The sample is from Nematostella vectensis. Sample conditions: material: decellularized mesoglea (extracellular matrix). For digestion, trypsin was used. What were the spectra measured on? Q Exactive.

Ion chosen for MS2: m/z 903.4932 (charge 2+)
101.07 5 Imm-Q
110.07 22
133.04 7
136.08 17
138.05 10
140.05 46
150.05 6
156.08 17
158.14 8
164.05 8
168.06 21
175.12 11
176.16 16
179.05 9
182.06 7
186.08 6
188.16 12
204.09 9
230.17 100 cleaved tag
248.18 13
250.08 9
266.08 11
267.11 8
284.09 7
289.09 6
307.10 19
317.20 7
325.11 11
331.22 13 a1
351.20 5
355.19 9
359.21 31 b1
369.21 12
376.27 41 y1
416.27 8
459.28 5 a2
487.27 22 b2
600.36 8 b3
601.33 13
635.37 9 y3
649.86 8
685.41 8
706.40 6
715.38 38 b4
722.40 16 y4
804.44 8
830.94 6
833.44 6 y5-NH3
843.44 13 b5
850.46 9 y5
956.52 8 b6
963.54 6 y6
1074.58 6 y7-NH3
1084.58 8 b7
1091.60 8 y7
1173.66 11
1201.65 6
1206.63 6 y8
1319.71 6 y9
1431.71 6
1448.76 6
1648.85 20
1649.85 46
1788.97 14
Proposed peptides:
#1 [+229.1629]-EQLDQLQSGW[+15.9949]K[+229.1629] (moderate)